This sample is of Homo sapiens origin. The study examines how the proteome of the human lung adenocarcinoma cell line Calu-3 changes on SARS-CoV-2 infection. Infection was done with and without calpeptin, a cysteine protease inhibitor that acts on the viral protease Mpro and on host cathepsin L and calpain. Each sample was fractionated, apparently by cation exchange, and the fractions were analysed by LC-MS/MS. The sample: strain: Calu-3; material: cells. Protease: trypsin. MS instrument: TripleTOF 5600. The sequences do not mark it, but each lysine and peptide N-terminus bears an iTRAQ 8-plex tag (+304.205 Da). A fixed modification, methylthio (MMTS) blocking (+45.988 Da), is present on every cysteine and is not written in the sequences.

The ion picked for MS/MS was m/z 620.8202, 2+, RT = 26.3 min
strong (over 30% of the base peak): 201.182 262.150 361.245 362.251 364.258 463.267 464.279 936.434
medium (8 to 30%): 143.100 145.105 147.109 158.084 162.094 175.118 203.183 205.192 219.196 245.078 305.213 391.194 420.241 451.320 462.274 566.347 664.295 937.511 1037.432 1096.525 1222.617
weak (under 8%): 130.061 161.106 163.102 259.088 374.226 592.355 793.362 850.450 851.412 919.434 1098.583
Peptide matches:
* SSLEEESR	0.90
Molecular formula: C43[13C]7H85N14[15N]O21
Cleavages seen: 4 of 7
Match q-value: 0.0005
Source protein: Periplakin (PPL, O60437)
Position in protein: 1521-1528
Species: Homo sapiens
Order taken from the database: S1-L3
What each peak is: y2 262.15; y1 175.12; whole tag 305.21; y3 391.19; b5 850.45; b3 592.36